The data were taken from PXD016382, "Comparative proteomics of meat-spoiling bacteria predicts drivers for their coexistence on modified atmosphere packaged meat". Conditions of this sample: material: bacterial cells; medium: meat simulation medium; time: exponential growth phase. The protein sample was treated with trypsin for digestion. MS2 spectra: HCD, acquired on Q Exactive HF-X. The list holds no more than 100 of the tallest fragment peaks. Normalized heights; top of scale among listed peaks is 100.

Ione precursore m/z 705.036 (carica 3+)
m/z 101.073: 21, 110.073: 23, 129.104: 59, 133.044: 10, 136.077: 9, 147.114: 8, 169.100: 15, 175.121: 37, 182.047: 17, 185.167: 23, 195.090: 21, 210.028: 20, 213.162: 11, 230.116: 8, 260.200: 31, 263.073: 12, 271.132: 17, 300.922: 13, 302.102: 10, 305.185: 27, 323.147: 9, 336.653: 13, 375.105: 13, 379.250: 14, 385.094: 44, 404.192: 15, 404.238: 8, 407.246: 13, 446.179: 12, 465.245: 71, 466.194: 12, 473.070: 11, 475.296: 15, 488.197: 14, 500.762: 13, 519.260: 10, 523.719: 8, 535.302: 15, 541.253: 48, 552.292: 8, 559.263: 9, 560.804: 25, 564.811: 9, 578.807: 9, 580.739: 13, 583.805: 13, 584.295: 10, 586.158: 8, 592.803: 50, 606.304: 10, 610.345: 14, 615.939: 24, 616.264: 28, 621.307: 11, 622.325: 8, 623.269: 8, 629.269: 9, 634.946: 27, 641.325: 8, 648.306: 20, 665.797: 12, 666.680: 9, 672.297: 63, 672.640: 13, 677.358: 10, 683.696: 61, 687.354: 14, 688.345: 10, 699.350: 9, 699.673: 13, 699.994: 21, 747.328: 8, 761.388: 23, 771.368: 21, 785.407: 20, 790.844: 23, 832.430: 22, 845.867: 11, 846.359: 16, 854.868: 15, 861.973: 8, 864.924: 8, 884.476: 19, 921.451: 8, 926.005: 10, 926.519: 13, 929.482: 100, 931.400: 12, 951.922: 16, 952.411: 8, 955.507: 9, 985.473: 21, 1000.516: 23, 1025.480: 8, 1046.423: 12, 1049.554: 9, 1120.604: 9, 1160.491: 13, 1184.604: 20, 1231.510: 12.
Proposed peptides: {"DM[+15.9949]QNNRPIKAPALEDQTR": "90%"}
Modified residues: oxidation on M2
Chemical formula: C86H145N29O31S
Explained intensity: 32%
Backbone bonds with an ion: 10 of 17
Identified fragments: 101.073 -> immonium Q, 175.121 -> y1, 263.073 -> b2, 465.245 -> y8++, 500.762 -> y9++, 519.260 -> y4, 564.811 -> y10++, 583.805 -> b10-H2O++, 584.295 -> b10-NH3++, 592.803 -> b10++, 641.325 -> b11++, 648.306 -> y5, 683.696 -> parent-CH4SO+++, 699.350 -> parent-NH3+++, 761.388 -> y6, 832.430 -> y7, 861.973 -> y15++, 926.005 -> y16++, 929.482 -> y8, 985.473 -> b8, 1000.516 -> y9, 1120.604 -> b10-CH4SO, 1184.604 -> b10
Probably co-isolated: VLGHQSYVANDC[+57.0215]VMHNDR, 3+, precursor 705.67. Ions: 213.162 -> b2, 404.192 -> y3, 407.246 -> b4, 535.302 -> b5, 541.253 -> y4, 672.297 -> y5, 771.368 -> y6, 785.407 -> b7, 884.476 -> b8, 931.400 -> y7, 955.507 -> b9, 1046.423 -> y8, 1231.510 -> y10